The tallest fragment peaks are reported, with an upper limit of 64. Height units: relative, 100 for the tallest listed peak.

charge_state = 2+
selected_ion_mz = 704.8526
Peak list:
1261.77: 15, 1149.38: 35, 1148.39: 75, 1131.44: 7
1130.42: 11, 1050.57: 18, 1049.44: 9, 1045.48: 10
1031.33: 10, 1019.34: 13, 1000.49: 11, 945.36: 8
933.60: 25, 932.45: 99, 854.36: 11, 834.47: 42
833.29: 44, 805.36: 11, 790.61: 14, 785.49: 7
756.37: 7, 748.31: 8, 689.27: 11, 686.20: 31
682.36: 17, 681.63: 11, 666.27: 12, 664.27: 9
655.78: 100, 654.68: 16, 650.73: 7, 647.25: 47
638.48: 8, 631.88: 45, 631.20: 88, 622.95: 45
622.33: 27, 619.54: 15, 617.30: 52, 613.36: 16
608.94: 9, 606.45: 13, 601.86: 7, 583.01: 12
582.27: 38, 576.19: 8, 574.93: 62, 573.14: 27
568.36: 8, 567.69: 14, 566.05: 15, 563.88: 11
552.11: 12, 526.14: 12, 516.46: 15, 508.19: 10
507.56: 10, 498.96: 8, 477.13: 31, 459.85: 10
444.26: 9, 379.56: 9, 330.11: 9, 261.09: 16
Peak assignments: {"parent-98(2+)": 655.78, "y8": 932.45, "b11(2+)": 631.20, "b10": 1148.39, "b10(2+)": 574.93, "b7": 833.29, "b11-98(2+)": 582.27, "b10 M+1": 1149.38, "y4 or b4": 477.13, "b6-98": 622.33, "y8 M+1": 933.60, "b10-98": 1050.57, "y2": 261.09, "b9": 1019.34, "a7": 805.36, "b10-18": 1130.42, "y6": 689.27, "y9": 1045.48, "y5": 576.19}
Proposed sequence: VPS[+79.9663]LKDLVSELE 99%
Molecular formula: C59H102N13O24P | Explained intensity: 51% | Bond coverage: 7 of 11 | Precursor neutral mass: 1407.691 Da | Stretches of unproven order: V1-S3, K5-D6, V8-S9

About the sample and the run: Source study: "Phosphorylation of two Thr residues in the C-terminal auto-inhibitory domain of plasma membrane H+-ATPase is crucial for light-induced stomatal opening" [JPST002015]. Sample source (organism): Arabidopsis thaliana. Guard cell protoplasts stopped with TCA; urea lysis, reduction/alkylation, Lys-C/trypsin digestion, phosphopeptide enrichment by HAMMOC (lactic acid-modified titania); nanoLC-MS/MS on C18, LTQ-Orbitrap, DDA top-10. Recorded for this sample: material: guard cell protoplasts; extract: phosphopeptides (HAMMOC enrichment). The peptides come from proteins digested with trypsin. Tandem mass spectra were obtained on LTQ Orbitrap. Fragments were measured at unit resolution, so match them within 0.5 m/z.